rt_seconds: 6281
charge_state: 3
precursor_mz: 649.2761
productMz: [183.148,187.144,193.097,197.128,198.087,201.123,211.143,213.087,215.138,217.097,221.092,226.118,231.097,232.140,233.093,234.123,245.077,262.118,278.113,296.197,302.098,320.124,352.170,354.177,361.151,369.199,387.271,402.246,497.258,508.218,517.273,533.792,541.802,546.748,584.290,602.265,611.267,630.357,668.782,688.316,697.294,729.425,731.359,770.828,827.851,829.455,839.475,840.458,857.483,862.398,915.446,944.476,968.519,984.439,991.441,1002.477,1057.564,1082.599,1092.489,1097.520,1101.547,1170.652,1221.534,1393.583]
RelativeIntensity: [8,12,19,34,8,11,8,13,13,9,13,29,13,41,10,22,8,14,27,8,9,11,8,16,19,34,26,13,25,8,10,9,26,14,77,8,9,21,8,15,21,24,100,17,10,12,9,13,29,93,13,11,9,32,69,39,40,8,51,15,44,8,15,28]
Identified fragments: y2 +GR = 232.140, y3 +H = 369.199, y4 +Q = 497.258, y5 +S = 584.290, y6 +F = 731.359, y7 +M = 862.398, y8 +E = 991.441, y9 +T = 1092.489, y9^2 = 546.748, y10 +E = 1221.534, y10^2 = 611.267, y11^2 +D = 668.782, y12 +G = 1393.583, y12^2 = 697.294, y13^2 +F = 770.828, y14^2 +N = 827.851, y3-NH3 = 352.170, y10-H2O^2 = 602.265, GY-CO internal = 193.097, ET-H2O internal = 213.087, GY internal = 221.092, ET internal = 231.097, NF-CO internal = 234.123, DE internal = 245.077, NF internal = 262.118, YN internal = 278.113, GDE internal = 302.098, FGD internal = 320.124
Sequences that fit: {"AGYNFGDETEMFSQHGR": 0.99}
Molecular formula: C83H116N24O29S
Bonds covered: 13 of 16
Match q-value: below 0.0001
Taxon: Chlorobaculum tepidum
Observed mass: 1944.806 Da
Order not fixed by the main ion series: A1-Y3, G16-R17

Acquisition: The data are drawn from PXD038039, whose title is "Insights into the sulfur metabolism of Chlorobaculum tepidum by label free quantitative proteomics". The sample was prepared from Chlorobaculum tepidum TLS. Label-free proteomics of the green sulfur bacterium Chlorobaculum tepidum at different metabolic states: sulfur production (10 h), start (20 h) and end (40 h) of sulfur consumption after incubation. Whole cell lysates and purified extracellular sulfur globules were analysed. Conditions of this sample: material: whole cell lysate; time: 20 hours post incubation. Proteins were cut into peptides with trypsin. Spectra were acquired by HCD fragmentation.